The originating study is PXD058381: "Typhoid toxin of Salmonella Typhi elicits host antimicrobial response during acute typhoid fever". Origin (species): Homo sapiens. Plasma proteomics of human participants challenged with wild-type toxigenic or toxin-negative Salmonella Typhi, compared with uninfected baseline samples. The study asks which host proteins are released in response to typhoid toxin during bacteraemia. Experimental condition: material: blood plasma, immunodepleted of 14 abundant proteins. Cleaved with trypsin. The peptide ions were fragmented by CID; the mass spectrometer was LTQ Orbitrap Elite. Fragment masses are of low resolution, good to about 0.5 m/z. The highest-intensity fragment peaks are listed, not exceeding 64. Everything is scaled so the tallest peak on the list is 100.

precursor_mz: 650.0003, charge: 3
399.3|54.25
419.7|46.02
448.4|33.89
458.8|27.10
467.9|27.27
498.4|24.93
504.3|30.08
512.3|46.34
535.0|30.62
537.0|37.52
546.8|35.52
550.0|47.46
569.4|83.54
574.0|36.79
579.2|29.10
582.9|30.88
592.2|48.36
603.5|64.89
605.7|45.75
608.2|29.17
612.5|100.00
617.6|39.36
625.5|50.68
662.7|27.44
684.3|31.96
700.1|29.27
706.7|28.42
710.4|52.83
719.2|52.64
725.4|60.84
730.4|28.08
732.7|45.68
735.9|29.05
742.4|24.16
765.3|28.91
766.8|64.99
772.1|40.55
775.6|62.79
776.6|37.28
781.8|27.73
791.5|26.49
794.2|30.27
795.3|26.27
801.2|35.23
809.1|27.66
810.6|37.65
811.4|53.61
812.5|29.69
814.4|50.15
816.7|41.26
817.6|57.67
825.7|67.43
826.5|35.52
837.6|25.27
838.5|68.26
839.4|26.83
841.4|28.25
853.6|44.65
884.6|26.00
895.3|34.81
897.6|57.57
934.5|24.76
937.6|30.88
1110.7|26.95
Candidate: HLC(+57.02)GGSIIGNQWILTAAH
Conf.: 99%
Chemical formula: C86H134N26O24S | Theoretical neutral mass: 1946.9785 Da | Precursor mass error: +0.3 ppm | Intensity explained: 30% | Backbone bonds with an ion: 7 of 17 | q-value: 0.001 | Protein match: Coagulation factor XI (F11, P03951) | Location: 414-431 | Peptide ends: one end was not made by the enzyme | Order taken from the database: H1-I7, N10-Q11, T15-H18
Annotated peaks: y11++ at 612.5; b11++ at 569.4; b8+ at 838.5; b14++ at 775.6; b7+ at 725.4; y4+ at 399.3; y7+ at 811.4; b13++ at 719.2; y6+ at 625.5; y5+ at 512.3; b9++ at 448.4; y7+ M+1 at 812.5; b12++ at 662.7; y10+ at 1110.7; b8+ M+1 at 839.4